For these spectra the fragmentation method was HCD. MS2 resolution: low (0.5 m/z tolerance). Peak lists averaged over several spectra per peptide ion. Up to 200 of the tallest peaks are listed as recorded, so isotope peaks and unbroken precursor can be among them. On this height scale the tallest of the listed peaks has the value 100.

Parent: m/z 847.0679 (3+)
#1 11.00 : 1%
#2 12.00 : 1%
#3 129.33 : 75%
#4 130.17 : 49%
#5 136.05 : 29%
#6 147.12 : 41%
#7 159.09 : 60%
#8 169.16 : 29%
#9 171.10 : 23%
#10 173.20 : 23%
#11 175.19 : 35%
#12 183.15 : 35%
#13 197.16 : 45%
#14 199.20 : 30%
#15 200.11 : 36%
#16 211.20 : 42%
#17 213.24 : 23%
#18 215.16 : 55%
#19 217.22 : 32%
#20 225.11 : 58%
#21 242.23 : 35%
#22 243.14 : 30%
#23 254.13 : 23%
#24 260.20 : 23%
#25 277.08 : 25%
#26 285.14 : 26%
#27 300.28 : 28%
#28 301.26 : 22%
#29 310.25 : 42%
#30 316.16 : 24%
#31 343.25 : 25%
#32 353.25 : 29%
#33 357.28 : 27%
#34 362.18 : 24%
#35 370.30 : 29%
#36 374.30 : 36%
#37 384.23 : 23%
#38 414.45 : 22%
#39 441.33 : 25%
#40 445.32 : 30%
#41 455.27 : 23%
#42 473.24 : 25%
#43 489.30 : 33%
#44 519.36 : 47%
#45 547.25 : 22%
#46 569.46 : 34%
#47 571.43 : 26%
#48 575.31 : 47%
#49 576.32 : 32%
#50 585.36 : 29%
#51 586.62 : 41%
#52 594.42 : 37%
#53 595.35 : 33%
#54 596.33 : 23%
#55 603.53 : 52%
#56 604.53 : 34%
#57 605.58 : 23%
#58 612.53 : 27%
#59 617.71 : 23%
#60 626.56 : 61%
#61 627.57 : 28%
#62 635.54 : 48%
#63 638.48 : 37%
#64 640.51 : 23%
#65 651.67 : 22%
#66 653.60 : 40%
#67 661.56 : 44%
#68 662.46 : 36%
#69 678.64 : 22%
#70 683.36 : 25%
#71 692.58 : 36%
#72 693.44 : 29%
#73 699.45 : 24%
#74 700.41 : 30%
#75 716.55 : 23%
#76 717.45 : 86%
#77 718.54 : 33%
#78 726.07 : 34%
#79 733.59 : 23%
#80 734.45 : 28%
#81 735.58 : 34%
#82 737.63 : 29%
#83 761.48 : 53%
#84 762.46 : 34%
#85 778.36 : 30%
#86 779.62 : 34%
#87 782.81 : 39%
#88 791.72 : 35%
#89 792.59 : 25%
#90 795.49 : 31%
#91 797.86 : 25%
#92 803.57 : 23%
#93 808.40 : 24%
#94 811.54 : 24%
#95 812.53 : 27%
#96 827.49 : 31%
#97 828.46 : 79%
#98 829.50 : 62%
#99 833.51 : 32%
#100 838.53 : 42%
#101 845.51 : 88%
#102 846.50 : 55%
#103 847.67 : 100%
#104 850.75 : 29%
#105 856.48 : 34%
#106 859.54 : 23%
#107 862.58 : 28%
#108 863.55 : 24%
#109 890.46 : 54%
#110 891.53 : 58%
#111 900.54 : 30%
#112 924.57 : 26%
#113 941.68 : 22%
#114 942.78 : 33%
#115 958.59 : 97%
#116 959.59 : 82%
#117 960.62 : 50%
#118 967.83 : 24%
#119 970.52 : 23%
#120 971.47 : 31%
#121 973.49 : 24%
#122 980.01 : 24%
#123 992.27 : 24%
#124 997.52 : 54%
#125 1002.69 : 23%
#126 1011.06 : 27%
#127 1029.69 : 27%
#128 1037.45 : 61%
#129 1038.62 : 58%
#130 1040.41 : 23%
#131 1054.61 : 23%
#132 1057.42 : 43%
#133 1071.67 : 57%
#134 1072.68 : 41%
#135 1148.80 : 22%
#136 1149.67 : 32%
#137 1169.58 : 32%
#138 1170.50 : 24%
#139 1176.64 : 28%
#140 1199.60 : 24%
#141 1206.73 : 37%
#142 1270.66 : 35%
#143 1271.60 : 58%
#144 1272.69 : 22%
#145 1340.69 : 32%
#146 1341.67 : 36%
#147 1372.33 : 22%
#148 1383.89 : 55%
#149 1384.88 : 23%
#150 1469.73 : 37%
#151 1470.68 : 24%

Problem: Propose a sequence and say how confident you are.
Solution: RWTMWEM[Oxidation]MTAQLIQNNDNIK - probable

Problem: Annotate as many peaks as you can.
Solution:
ion	m/z
y1+	147.12
imm(W)	159.09
y2-H2O+	242.23
y2+	260.20
b2+	343.25
y3-NH3+	357.28
y3+	374.30
y4+	489.30
b7++	519.36
b4+	575.31
y5+	603.53
b9++	635.54
y6-H2O+	699.45
y6+	717.45
y6+ isotope	718.54
b5+	761.48
b5+ isotope	762.46
b12++	791.72
b6+	890.46
y8+	958.59
b7+	1037.45
y9-NH3+	1054.61
y9+	1071.67
y9+ isotope	1072.68
y10+	1199.60
y11+	1270.66
b10+	1340.69